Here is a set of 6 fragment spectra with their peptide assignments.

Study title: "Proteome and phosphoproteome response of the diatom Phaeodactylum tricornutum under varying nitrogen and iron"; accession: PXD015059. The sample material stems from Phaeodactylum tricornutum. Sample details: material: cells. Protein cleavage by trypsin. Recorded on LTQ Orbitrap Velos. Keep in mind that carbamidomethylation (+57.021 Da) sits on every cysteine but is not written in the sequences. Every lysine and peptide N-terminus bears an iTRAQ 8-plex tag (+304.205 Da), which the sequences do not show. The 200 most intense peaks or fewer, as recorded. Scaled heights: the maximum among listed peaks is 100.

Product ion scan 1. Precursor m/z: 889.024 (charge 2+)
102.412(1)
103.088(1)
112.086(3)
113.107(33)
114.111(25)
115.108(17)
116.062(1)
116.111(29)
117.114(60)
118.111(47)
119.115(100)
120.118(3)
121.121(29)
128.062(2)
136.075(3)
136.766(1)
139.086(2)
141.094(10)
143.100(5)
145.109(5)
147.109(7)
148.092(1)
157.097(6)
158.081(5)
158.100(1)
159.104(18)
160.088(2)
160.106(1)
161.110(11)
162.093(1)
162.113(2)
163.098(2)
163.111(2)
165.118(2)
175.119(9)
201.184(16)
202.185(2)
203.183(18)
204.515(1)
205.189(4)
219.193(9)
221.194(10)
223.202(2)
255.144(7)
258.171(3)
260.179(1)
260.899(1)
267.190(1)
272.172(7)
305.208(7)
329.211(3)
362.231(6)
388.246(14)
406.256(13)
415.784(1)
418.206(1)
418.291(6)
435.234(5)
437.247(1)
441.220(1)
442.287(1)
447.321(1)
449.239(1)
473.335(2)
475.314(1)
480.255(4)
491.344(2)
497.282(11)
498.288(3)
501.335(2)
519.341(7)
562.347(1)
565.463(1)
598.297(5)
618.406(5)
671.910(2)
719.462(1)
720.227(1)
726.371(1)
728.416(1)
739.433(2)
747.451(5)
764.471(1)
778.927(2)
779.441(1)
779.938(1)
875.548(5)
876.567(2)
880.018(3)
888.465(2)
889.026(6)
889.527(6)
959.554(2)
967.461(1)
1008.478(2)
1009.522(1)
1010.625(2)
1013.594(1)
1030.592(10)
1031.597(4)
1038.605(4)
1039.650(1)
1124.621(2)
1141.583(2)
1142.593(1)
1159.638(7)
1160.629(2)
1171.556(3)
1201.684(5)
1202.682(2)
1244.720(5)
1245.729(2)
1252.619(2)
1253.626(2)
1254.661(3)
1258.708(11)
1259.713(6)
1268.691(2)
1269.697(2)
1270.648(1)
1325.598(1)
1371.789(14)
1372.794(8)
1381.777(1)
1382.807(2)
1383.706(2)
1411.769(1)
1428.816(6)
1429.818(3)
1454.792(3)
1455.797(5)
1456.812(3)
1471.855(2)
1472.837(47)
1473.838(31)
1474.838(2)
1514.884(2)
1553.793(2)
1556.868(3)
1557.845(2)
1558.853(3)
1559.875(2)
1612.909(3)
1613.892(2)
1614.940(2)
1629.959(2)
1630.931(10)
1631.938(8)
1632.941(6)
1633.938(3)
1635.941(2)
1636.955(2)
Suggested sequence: TIVEKYYPR
Est. probability: 0.99
Interpreted peaks:
119.12: tag reporter
117.11: tag reporter
118.11: tag reporter
113.11: tag reporter
121.12: tag reporter
116.11: tag reporter
114.11: tag reporter
115.11: tag reporter
1371.79: y8
406.26: b1
1258.71: y7
1030.59: y5
175.12: y1
1372.79: y8 13C
272.17: y2
519.34: b2
255.14: y2-NH3
1159.64: y6
889.53: precursor^2 13C
889.03: precursor^2
1259.71: y7 13C
747.45: b4
435.23: y3
598.30: y4
618.41: b3
1031.60: y5 13C
136.08: immonium Y
112.09: immonium R-NH3
880.02: precursor-H2O^2
120.12: tag reporter
501.34: b2-H2O
491.34: a2
671.91: b6^2
418.21: y3-NH3
719.46: a4

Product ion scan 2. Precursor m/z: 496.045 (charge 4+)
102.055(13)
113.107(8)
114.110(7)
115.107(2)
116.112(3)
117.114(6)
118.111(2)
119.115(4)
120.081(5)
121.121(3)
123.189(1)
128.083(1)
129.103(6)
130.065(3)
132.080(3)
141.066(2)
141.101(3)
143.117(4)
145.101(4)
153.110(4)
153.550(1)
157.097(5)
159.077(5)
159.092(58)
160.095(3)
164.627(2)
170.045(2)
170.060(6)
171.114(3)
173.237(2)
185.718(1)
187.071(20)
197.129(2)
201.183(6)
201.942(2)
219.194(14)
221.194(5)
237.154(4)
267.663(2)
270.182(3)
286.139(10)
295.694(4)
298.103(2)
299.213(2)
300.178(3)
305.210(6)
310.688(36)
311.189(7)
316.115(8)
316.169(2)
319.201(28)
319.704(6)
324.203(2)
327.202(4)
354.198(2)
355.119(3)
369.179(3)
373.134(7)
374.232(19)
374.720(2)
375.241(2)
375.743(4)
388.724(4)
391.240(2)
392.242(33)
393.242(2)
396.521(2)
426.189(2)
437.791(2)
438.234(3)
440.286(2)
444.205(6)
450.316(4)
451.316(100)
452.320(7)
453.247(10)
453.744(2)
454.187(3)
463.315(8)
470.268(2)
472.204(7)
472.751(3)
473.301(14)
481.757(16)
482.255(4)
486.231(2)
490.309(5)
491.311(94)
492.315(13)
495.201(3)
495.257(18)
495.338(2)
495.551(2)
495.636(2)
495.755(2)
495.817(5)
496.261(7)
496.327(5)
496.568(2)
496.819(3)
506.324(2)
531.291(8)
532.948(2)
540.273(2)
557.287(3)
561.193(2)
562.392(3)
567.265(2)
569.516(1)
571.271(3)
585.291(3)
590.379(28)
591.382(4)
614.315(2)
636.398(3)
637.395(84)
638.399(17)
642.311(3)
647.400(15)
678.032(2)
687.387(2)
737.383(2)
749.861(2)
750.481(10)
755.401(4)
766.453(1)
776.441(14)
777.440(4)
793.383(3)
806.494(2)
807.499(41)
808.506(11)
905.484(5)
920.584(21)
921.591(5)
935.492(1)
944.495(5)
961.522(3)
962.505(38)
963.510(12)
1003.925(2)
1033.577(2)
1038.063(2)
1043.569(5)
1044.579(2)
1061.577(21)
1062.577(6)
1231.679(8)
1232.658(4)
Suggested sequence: SVVGEEGVLGLWK
Est. probability: 0.99
Interpreted peaks:
451.32: y1
491.31: b2
637.40: y2
159.09: immonium W
807.50: y4
962.51: b7
310.69: y2-NH3^2
392.24: b1
319.20: y2^2
590.38: b3
920.58: y5
1061.58: b8
187.07: internal GE
638.40: y2 13C
647.40: b4
473.30: b2-H2O
776.44: b5
102.06: immonium E
492.32: b2 13C
963.51: b7 13C
808.51: y4 13C
286.14: internal VGE
750.48: y3
463.32: a2
113.11: tag reporter
1231.68: b10
316.12: internal GEE
114.11: tag reporter
452.32: y1 13C
311.19: y2-NH3^2 13C
373.13: internal GEEG
1062.58: b8 13C
319.70: y2^2 13C
305.21: intact tag
129.10: internal VG-CO
117.11: tag reporter
157.10: internal VG
905.48: b6
921.59: y5 13C
159.08: internal GE-CO
1043.57: b8-H2O
944.50: b7-H2O
143.12: internal LG-CO
591.38: b3 13C
375.74: y3^2
119.12: tag reporter
777.44: b5 13C
327.20: internal GVLG
116.11: tag reporter
270.18: internal GVL
121.12: tag reporter
171.11: internal LG
160.10: immonium W 13C
115.11: tag reporter
298.10: internal GEE-H2O
1033.58: a8
687.39: y10-H2O^2
393.24: b1 13C
118.11: tag reporter
1044.58: b8-H2O 13C

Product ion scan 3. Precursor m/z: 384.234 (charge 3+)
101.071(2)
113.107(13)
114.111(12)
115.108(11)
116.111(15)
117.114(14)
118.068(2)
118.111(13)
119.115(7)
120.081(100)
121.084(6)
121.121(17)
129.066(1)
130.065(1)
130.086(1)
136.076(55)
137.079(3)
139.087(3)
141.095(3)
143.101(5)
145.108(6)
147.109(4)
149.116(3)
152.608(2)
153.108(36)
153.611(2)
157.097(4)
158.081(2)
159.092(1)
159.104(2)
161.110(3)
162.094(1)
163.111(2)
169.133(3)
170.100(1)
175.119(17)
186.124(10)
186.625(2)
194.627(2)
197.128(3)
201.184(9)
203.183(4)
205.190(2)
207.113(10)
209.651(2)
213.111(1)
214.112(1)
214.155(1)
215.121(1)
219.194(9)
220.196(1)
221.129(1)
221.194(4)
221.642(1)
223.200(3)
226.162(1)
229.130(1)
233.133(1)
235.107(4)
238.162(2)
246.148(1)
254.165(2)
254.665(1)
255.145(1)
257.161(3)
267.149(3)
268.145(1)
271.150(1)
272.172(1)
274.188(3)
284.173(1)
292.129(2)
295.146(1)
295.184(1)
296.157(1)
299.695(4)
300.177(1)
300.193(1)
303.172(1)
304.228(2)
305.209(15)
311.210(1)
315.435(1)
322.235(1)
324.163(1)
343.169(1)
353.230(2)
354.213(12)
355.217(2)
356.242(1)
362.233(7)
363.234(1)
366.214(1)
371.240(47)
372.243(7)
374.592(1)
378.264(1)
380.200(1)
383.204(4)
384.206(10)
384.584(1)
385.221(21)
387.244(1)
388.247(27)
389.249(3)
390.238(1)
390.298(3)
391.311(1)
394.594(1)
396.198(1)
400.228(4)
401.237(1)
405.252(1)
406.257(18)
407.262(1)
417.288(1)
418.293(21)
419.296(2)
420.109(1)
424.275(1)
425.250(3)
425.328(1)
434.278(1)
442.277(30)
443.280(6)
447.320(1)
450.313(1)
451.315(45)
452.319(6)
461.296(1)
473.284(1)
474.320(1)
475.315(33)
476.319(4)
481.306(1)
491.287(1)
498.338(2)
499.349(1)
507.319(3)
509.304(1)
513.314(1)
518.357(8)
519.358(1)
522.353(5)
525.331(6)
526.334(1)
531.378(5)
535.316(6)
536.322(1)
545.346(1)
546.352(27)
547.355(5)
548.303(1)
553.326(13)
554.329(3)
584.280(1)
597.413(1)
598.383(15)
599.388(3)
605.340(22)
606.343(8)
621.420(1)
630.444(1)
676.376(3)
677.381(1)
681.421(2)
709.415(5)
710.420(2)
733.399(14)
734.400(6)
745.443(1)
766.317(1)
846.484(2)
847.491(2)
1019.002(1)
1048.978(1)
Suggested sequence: LGAYAPVR
Est. probability: 0.99
Interpreted peaks:
136.08: immonium Y
371.24: y3
475.32: b2
442.28: y4
546.35: b3
605.34: y5
418.29: b1
175.12: y1
121.12: tag reporter
116.11: tag reporter
117.11: tag reporter
733.40: y7
113.11: tag reporter
118.11: tag reporter
114.11: tag reporter
354.21: y3-NH3
115.11: tag reporter
207.11: internal AY-CO
186.12: y3^2
518.36: a3
606.34: y5 13C
372.24: y3 13C
119.12: tag reporter
443.28: y4 13C
734.40: y7 13C
709.42: b4
547.36: b3 13C
235.11: internal AY
476.32: b2 13C
137.08: immonium Y 13C
169.13: internal PV-CO
390.30: a1
274.19: y2
676.38: y6
197.13: internal PV
425.25: y4-NH3
257.16: y2-NH3
681.42: a4
101.07: internal GA-CO
355.22: y3-NH3 13C
292.13: internal GAY
419.30: b1 13C
353.23: y3-H2O
710.42: b4 13C
186.63: y3^2 13C
677.38: y6 13C
129.07: internal GA
303.17: y5^2
519.36: a3 13C
221.64: y4^2
447.32: a2

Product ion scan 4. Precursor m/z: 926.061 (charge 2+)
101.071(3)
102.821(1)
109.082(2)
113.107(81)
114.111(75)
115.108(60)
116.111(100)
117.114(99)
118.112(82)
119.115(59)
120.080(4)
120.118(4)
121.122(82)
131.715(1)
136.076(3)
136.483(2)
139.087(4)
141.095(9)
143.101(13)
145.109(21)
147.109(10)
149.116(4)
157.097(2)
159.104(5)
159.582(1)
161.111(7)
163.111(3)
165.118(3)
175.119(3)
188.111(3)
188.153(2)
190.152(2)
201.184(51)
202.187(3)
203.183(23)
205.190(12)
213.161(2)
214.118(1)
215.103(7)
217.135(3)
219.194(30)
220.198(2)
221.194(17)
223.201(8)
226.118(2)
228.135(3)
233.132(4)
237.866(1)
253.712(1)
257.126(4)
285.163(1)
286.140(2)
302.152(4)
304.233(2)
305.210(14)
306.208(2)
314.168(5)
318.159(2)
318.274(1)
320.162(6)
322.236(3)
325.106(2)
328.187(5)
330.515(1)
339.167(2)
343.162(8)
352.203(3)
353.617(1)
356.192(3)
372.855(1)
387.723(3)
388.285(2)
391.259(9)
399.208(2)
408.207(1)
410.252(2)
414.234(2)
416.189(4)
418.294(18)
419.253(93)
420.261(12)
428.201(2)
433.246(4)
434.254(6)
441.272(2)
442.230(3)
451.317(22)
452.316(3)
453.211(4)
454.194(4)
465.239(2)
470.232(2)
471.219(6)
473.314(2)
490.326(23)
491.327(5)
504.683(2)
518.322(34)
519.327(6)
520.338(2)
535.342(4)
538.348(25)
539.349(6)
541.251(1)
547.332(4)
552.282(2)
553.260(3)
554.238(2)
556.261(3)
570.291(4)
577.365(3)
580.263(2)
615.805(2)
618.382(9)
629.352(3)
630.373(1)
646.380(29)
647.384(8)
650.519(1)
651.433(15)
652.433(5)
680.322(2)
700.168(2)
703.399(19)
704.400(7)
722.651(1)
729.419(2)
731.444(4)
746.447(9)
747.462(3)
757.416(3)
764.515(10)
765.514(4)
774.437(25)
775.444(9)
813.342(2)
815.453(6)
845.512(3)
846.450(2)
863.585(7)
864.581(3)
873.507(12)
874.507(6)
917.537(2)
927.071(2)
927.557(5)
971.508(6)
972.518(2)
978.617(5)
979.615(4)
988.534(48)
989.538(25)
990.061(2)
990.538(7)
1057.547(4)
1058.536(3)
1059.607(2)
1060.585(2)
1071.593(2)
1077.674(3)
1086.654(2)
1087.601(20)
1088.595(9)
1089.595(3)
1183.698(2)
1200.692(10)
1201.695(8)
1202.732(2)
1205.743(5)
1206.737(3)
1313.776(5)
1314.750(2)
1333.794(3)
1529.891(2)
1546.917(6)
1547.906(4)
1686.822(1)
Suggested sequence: NVQGAVDVLLSK
Est. probability: 0.99
Interpreted peaks:
116.11: tag reporter
117.11: tag reporter
419.25: b1
118.11: tag reporter
121.12: tag reporter
113.11: tag reporter
114.11: tag reporter
115.11: tag reporter
119.12: tag reporter
988.53: b7
518.32: b2
646.38: b3
774.44: b5
989.54: b7 13C
538.35: y2
490.33: a2
451.32: y1
1087.60: b8
703.40: b4
651.43: y3
305.21: intact tag
873.51: b6
1200.69: b9
764.52: y4
618.38: a3
1088.60: b8 13C
746.45: a5
775.44: b5 13C
391.26: a1
1201.70: b9 13C
343.16: internal GAVD
647.38: b3 13C
990.54: b7 13C2
863.59: y5
704.40: b4 13C
215.10: internal VD
971.51: b7-NH3
874.51: b6 13C
519.33: b2 13C
539.35: y2 13C
652.43: y3 13C
491.33: a2 13C
978.62: y6
1313.78: b10
1205.74: y9
328.19: internal DVL
314.17: internal VDV
257.13: internal QGA
765.51: y4 13C
120.12: tag reporter
979.62: y6 13C
356.19: internal VQGA
845.51: a6
864.58: y5 13C
228.14: internal VQ
1077.67: y7
452.32: y1 13C
629.35: b3-NH3
1333.79: y10
1089.60: b8 13C2
101.07: immonium Q
757.42: b5-NH3
1206.74: y9 13C
286.14: internal AVD
520.34: y2-H2O
972.52: b7-NH3 13C
441.27: internal DVLL
1059.61: a8
213.16: internal VL
917.54: precursor-NH3^2

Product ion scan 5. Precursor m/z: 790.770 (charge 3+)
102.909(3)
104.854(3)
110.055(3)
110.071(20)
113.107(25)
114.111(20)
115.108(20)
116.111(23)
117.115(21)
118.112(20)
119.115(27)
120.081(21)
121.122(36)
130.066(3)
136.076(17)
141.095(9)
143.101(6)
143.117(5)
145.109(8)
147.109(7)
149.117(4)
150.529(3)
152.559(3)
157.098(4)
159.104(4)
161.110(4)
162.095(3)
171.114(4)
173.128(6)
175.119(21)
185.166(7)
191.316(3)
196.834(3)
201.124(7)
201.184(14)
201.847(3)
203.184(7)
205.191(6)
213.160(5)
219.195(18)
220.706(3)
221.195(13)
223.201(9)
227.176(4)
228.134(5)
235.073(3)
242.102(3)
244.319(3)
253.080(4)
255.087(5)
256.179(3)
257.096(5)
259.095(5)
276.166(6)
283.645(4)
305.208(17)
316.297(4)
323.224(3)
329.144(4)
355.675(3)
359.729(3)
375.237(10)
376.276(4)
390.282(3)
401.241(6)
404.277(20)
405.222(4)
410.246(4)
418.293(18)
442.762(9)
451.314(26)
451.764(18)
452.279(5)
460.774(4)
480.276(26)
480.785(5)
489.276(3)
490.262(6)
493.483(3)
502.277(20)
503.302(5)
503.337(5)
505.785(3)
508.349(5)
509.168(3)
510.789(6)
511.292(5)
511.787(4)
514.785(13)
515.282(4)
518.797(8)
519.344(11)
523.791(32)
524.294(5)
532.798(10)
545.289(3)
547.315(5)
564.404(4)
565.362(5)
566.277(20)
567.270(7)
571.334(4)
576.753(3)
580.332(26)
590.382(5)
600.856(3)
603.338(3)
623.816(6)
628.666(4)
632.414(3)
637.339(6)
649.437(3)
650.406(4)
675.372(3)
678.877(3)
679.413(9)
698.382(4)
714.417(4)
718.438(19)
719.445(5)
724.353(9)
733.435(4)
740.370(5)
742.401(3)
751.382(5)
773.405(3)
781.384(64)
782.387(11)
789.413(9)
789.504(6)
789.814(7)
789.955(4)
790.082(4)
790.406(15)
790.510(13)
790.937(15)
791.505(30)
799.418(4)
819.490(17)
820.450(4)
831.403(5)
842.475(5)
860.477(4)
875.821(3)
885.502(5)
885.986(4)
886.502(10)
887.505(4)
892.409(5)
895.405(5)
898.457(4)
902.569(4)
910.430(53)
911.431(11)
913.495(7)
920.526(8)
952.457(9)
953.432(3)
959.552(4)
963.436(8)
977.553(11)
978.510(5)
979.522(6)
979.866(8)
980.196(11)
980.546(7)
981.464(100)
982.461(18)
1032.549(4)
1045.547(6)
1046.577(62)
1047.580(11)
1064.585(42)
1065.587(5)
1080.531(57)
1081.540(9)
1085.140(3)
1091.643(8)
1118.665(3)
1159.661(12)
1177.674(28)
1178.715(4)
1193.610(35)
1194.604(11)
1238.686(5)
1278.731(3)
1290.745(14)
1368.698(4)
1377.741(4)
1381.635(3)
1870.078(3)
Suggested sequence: LTAQTTGSILVAEGSFDVTR
Est. probability: 0.99
Interpreted peaks:
981.46: y9
781.38: y7
1046.58: b8-H2O
1080.53: y10
910.43: y8
1064.59: b8
121.12: tag reporter
1193.61: y11
1177.67: b9
119.12: tag reporter
113.11: tag reporter
116.11: tag reporter
117.12: tag reporter
175.12: y1
115.11: tag reporter
118.11: tag reporter
114.11: tag reporter
718.44: b4
982.46: y9 13C
418.29: b1
819.49: b5
1290.75: b10
1159.66: b9-H2O
1047.58: b8-H2O 13C
519.34: b2
782.39: y7 13C
1194.60: y11 13C
977.55: b7
911.43: y8 13C
375.24: y3
724.35: y6
1081.54: y10 13C
963.44: y9-H2O
920.53: b6
185.17: internal LV-CO
201.12: internal SI
490.26: y4
637.34: y5
173.13: internal SI-CO
276.17: y2
590.38: b3
1065.59: b8 13C
719.45: b4 13C
892.41: y8-H2O
143.12: internal VA-CO
213.16: internal LV
171.11: internal VA
227.18: internal IL
959.55: b7-H2O

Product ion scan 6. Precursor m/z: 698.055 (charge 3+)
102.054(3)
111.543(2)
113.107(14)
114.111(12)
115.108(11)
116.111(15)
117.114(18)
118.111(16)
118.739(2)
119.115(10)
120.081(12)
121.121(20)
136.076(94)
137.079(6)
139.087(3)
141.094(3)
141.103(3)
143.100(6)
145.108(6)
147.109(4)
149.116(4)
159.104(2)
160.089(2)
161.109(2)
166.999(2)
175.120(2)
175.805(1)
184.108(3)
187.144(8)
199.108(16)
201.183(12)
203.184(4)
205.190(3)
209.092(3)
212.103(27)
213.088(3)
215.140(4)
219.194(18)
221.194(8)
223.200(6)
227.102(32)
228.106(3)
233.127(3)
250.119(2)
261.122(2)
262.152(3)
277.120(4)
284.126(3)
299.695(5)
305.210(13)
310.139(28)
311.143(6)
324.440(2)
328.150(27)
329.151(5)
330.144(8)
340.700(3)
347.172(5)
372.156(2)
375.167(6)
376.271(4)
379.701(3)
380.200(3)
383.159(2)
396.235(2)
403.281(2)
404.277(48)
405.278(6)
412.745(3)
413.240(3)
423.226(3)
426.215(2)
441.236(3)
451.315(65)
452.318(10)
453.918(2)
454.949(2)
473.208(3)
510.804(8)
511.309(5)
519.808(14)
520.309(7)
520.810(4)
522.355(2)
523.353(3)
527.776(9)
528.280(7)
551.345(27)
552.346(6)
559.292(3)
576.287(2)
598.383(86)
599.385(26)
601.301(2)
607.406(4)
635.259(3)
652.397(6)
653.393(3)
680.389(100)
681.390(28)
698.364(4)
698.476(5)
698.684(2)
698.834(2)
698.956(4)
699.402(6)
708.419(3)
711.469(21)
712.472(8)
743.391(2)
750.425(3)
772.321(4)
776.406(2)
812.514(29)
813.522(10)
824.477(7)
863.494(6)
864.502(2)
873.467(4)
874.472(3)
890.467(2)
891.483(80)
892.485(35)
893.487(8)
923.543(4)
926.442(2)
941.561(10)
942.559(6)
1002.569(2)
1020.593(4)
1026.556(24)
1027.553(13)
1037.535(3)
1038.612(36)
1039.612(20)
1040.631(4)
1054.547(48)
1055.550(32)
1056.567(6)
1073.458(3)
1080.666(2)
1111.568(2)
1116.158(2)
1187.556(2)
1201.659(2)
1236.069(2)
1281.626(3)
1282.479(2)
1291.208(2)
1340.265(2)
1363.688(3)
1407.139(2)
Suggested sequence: VFEPNYPETLFK
Est. probability: 0.99
Interpreted peaks:
680.39: b3
136.08: immonium Y
598.38: y2
891.48: b5
451.32: y1
1054.55: b6
404.28: b1
1038.61: y6
892.49: b5 13C
1055.55: b6 13C
227.10: internal EP
812.51: y4
681.39: b3 13C
310.14: internal PET-H2O
551.35: b2
328.15: internal PET
212.10: internal PN
599.39: y2 13C
1026.56: a6
711.47: y3
1039.61: y6 13C
121.12: tag reporter
117.11: tag reporter
118.11: tag reporter
199.11: internal EP-CO
116.11: tag reporter
519.81: y6^2
113.11: tag reporter
305.21: intact tag
1027.55: a6 13C
114.11: tag reporter
115.11: tag reporter
813.52: y4 13C
941.56: y5
452.32: y1 13C
119.12: tag reporter
187.14: internal TL-CO
510.80: y6-H2O^2
893.49: b5 13C2
712.47: y3 13C
520.31: y6^2 13C
652.40: a3
375.17: internal PNY
137.08: immonium Y 13C
942.56: y5 13C
863.49: a5
552.35: b2 13C
405.28: b1 13C
311.14: internal PET-H2O 13C
511.31: y6-H2O^2 13C
299.70: y2^2
329.15: internal PET 13C
1020.59: y6-H2O
215.14: internal TL
923.54: y5-H2O
873.47: b5-H2O
520.81: y6^2 13C2
184.11: internal PN-CO
228.11: internal EP 13C
874.47: b5-H2O 13C
1363.69: b9-H2O
233.13: internal YP-CO
209.09: internal EP-H2O
523.35: a2
102.05: immonium E
261.12: internal YP
864.50: a5 13C
1201.66: y7